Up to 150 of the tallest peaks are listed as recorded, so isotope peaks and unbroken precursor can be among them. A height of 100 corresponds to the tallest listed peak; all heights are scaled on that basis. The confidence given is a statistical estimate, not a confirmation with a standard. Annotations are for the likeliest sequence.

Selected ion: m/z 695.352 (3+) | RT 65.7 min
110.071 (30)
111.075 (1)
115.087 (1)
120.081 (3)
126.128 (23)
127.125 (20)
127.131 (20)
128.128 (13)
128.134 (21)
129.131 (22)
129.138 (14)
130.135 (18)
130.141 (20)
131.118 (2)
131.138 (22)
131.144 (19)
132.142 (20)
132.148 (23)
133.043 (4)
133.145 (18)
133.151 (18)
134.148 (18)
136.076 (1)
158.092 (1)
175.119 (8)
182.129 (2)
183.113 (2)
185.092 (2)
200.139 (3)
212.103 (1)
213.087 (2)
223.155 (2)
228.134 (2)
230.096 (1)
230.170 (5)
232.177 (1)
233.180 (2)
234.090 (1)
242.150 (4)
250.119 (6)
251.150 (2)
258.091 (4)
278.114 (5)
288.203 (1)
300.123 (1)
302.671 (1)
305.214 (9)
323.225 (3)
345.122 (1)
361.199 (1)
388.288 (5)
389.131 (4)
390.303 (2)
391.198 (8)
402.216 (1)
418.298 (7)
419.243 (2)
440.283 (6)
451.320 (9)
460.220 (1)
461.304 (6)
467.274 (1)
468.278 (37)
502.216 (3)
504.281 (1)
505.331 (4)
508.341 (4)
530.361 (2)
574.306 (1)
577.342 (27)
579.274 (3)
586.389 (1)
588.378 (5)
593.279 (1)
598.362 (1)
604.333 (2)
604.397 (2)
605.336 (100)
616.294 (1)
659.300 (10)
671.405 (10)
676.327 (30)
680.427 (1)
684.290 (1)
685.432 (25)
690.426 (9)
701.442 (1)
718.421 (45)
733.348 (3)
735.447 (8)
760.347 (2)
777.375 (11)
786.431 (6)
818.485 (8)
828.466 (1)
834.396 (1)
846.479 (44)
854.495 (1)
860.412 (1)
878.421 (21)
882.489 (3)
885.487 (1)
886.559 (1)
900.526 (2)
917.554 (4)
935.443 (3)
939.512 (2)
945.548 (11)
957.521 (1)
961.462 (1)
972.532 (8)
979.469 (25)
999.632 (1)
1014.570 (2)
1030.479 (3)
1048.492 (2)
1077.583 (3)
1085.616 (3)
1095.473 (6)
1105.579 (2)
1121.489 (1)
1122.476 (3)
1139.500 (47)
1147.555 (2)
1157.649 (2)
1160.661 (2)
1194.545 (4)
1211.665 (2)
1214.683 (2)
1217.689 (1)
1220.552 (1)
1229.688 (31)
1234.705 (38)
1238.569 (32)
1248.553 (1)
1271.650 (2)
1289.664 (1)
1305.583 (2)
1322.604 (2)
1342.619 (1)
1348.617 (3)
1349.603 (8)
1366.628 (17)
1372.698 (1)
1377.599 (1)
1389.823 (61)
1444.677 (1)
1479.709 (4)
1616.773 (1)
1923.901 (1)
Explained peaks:
- y1, 175.119
- y2, 288.203
- y3, 419.243
- y4, 579.274
- y5, 676.327
- y6, 777.375
- y7, 878.421
- y8, 979.469
- y9, 1139.500
- y10, 1238.569
- y11, 1366.628
- y12, 1479.709
- y13, 1616.773
- b1, 468.278
- b2, 605.336
- b3, 718.421
- b4, 846.479
- b5, 945.548
- b6, 1105.579
- y1-NH3, 158.092
- y3-NH3, 402.216
- y5-NH3, 659.300
- y6-NH3, 760.347
- y7-H2O, 860.412
- y8-H2O, 961.462
- y9-H2O, 1121.489
- y9-NH3, 1122.476
- y10-H2O, 1220.552
- y11-H2O, 1348.617
- y11-NH3, 1349.603
- b4-H2O, 828.466
- b8-H2O, 1289.664
- a1, 440.283
- a2, 577.342
- a3, 690.426
- a4, 818.485
- a5, 917.554
- a6, 1077.583
- int QV-CO, 200.139
- int HI-CO, 223.155
- int QV, 228.134
- int PC[+57.0215]-CO, 230.096
- int IQ, 242.150
- int HI, 251.150
- int PC[+57.0215], 258.091
- int PC[+57.0215]M, 389.131
- int PC[+57.0215]ML, 502.216
- immonium H, 110.071
- immonium C(cam), 133.043
- immonium Y, 136.076
- whole tag, 305.214
- reporter, 126.128
- reporter, 127.125
- reporter, 127.131
- reporter, 128.128
- reporter, 128.134
- reporter, 129.131
- reporter, 129.138
- reporter, 130.135
- reporter, 130.141
- reporter, 131.138
- reporter, 131.144
- reporter, 132.142
- reporter, 132.148
- reporter, 133.145
- reporter, 133.151
- reporter, 134.148
- immonium H M+1, 111.075
First choice: [+304.2071]-YHIQVC[+57.0215]TTTPC[+57.0215]MLR, probability 99%
Mods: a TMTpro tag on the N-terminus, carbamidomethylation on C6 and carbamidomethylation on C11
Elemental formula: C83[13C]7H147N23[15N]2O25S3
Theoretical neutral mass: 2083.0338 Da
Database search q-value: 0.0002
Source protein: NADH dehydrogenase [ubiquinone] flavoprotein 2, mitochondrial (Ndufv2, P19234)
Location: 129-142
Taxon: Rattus norvegicus
Neutral mass: 2083.034 Da
Order not shown by the fragments: none

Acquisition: The sample originates from Rattus norvegicus. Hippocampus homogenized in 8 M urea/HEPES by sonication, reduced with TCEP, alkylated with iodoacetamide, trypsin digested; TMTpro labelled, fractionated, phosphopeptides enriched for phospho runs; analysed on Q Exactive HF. Sample details: material: hippocampus; time: young adult (8 weeks old at start); tmt mix: ethanol gavage and water gavage rats; fraction: 9. Proteins were subjected to digestion with trypsin. Spectra were acquired on Q Exactive HF.